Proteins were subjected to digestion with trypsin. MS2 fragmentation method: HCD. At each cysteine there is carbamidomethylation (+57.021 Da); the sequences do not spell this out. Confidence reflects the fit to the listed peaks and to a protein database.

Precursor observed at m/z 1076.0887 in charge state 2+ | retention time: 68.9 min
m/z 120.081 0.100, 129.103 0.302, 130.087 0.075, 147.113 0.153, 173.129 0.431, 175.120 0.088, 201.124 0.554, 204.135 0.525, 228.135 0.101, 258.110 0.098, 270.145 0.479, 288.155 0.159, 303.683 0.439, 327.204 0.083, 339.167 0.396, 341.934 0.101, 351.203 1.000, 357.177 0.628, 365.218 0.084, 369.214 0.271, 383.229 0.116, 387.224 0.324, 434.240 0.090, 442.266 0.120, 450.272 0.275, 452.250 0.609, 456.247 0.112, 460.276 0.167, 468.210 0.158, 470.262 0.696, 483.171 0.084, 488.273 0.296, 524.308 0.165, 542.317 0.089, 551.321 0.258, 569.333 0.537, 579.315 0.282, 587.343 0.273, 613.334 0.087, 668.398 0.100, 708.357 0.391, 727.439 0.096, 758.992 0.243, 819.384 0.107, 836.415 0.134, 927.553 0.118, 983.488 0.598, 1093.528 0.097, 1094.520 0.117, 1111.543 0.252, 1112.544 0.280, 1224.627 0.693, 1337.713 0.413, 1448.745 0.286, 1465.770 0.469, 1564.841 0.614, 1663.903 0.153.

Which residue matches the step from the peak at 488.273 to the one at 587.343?
They sit 99.070 apart, and that matches valine (V) (residue mass 99.068).

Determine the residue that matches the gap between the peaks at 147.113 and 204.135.
A difference of 57.022 is observed; it matches glycine (G), residue mass 57.021.

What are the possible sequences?
SLSSLVVQLLQFQEEVFGK (near certain)

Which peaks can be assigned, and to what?
147.113 [y(1)+], 204.135 [y(2)+], 351.203 [y(3)+], 450.272 [y(4)+], 579.315 [y(5)+], 708.357 [y(6)+], 836.415 [y(7)+], 983.488 [y(8)+], 1111.543 [y(9)+], 1224.627 [y(10)+], 1337.713 [y(11)+], 1465.770 [y(12)+], 1564.841 [y(13)+], 1663.903 [y(14)+], 201.124 [b(2)+], 288.155 [b(3)+], 488.273 [b(5)+], 587.343 [b(6)+], 927.553 [b(9)+], 129.103 [y(1)-H2O+], 130.087 [y(1)-NH3+], 819.384 [y(7)-NH3+], 1093.528 [y(9)-H2O+], 1094.520 [y(9)-NH3+], 1448.745 [y(12)-NH3+], 270.145 [b(3)-H2O+], 357.177 [b(4)-H2O+], 470.262 [b(5)-H2O+], 569.333 [b(6)-H2O+], 668.398 [b(7)-H2O+], 173.129 [a(2)+], 460.276 [a(5)+], 228.135 [int VQ], 258.110 [int QE], 327.204 [int VVQ], 387.224 [int SSLV], 120.081 [immonium F], 1112.544 [y(9)+ isotope]

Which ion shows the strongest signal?
m/z 351.203 is labelled y(3)+, which refers to the last 3 residues (FGK), charge 1+.

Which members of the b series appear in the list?
b2, b3, b5, b6 and b9.